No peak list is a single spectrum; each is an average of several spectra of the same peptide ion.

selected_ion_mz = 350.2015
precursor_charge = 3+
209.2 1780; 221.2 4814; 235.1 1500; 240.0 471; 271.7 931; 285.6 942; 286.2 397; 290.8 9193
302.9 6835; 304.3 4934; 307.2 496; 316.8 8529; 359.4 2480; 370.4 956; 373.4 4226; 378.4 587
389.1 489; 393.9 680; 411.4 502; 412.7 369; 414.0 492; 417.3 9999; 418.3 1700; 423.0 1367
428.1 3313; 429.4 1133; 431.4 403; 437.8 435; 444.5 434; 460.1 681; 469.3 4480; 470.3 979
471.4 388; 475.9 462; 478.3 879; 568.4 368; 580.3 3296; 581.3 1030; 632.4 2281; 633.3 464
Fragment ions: y2+ at 304.3 | y3+ at 417.3 | y3++ at 209.2 | y4+ at 580.3 | y4++ at 290.8 | b4+ at 370.4 | b5+ at 469.3 | b5++ at 235.1 | b6+ at 632.4 | b6++ at 316.8 | b7++ at 373.4 | b8++ at 437.8 | y2-H2O+ at 286.2 | b5+ 13C at 470.3 | y4+ 13C at 581.3 | b6+ 13C at 633.3
Plausible peptides:
1. GRVGVYLER (0.99)
Bond coverage: 5 of 8

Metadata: This one is from Schizosaccharomyces pombe. Ions fragmented via CID. The fragment scans are low resolution (about ±0.5 m/z).